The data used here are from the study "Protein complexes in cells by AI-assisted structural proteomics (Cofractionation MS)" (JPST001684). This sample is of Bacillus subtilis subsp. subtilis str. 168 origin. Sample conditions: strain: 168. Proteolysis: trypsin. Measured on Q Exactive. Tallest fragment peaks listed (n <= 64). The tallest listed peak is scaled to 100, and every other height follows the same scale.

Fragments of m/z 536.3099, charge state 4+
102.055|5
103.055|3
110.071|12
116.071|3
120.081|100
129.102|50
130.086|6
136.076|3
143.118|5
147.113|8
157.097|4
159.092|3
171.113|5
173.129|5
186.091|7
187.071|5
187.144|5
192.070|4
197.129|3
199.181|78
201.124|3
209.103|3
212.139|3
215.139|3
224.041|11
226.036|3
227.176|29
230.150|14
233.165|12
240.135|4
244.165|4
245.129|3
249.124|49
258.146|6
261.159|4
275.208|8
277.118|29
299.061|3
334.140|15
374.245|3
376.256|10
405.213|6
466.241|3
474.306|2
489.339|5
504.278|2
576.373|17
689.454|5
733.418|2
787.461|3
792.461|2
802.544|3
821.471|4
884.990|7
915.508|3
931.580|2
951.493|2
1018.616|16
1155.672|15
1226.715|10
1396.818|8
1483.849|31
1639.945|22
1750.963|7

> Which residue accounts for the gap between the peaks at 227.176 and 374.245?
The spacing of 147.069 matches phenylalanine (F), whose residue mass is 147.068.

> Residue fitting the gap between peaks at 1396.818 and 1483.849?
Subtraction gives 87.031, which matches the residue mass of serine (S) (87.032).

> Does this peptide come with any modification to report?
None to report.

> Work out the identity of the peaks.
mz,ion
147.113,y1
275.208,y2
376.256,y3
489.339,y4
576.373,y5
689.454,y6
802.544,y7
931.580,y8
1018.616,y9
1155.672,y10
1226.715,y11
1396.818,y13
1483.849,y14
1639.945,y16
884.990,y17^2+
227.176,b2
374.245,b3
129.102,y1-H2O
130.086,y1-NH3
733.418,y14-H2O^2+
1750.963,y17-H2O
199.181,a2
143.118,internal GL-CO
157.097,internal GV
171.113,internal GL
173.129,internal LS-CO
187.071,internal EG
187.144,internal LT-CO
197.129,internal LT-H2O
201.124,internal LS
209.103,internal AH
212.139,internal TK-H2O
215.139,internal LT
230.150,internal TK
233.165,internal LF-CO
240.135,internal SGL-H2O
249.124,internal FE-CO
258.146,internal SGL
261.159,internal LF
277.118,internal FE
334.140,internal FEG
102.055,immonium E
110.071,immonium H
120.081,immonium F

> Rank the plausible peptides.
{"LLFEGVSGLAHSELLSLTKK": 0.99}

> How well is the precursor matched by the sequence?
By calculation the m/z is 536.3097, which means an error of +0.4 ppm.

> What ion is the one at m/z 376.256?
The signal at m/z 376.256 is annotated y3: the last 3 residues (TKK), charge 1+.

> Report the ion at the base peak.
What appears at m/z 120.081 is immonium F, namely the immonium ion of phenylalanine.